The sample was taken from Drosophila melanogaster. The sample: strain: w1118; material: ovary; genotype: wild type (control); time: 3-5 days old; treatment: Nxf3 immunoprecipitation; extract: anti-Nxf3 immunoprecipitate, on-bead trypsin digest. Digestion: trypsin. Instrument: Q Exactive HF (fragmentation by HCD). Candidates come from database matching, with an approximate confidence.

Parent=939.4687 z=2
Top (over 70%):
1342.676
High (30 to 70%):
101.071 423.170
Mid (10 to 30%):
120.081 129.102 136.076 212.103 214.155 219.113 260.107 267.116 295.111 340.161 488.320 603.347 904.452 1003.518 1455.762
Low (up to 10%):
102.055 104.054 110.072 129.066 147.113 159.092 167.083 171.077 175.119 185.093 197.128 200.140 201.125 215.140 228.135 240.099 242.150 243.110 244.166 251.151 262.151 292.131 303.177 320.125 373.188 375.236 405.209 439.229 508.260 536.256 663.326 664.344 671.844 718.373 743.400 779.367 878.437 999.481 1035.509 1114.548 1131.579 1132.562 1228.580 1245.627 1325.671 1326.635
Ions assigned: 175.119 = y1, 262.151 = y2, 375.236 = y3, 488.320 = y4, 603.347 = y5, 718.373 = y6, 904.452 = y7, 1003.518 = y8, 1131.579 = y9, 1245.627 = y10, 1342.676 = y11, 671.844 = y11++, 1455.762 = y12, 295.111 = b2, 423.170 = b3, 536.256 = b4, 1114.548 = y9-NH3, 663.326 = y11-NH3++, 267.116 = a2, 508.260 = a4, 200.140 = internal QV-CO, 201.125 = internal IS, 212.103 = internal PN, 214.155 = internal QL-CO, 228.135 = internal QV, 242.150 = internal QL, 243.110 = internal NQ, 260.107 = internal MQ, 340.161 = internal PNQ, 373.188 = internal MQL, 439.229 = internal PNQV, 101.071 = imm. Q, 104.054 = imm. M, 136.076 = imm. Y, 159.092 = imm. W
Call: YMQLPNQVWDDIISR
Est. probability: 0.99
Modified residues: none
Formula: C84H128N22O25S
Precursor mass error: +4.6 ppm
Share of listed intensity explained: 76%
Bonds covered: 13 of 14
From protein: Exportin-1 (emb, Q9TVM2)
Location: 649-663